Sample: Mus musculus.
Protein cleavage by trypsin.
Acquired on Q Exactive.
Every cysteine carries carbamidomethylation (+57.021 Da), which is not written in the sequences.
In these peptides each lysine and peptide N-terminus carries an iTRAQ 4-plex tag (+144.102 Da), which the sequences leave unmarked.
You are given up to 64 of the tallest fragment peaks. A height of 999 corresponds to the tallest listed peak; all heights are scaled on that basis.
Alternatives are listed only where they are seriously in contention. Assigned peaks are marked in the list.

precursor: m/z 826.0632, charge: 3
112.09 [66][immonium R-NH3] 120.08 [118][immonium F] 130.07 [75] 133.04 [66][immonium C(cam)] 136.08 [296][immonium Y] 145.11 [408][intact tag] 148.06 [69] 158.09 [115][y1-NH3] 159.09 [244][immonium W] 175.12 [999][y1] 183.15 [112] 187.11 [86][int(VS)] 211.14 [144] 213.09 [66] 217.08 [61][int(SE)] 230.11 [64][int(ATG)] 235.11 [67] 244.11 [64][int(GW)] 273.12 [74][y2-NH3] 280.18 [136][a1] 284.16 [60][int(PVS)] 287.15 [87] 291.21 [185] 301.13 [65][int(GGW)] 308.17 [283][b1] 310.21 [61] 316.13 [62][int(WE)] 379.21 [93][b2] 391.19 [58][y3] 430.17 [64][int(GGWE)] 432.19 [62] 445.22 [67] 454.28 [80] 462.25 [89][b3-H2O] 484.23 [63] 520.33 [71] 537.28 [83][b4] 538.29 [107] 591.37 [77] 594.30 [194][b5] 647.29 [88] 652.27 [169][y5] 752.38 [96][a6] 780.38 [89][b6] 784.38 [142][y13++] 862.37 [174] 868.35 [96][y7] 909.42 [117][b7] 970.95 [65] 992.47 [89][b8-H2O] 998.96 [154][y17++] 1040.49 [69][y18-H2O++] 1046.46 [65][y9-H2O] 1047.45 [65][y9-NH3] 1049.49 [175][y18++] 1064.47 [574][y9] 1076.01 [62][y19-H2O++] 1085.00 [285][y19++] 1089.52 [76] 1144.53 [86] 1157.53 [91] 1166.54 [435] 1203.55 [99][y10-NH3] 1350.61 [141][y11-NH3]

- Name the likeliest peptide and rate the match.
  #1 YATGGWETVFRPVSETCTDR [very high, 99%]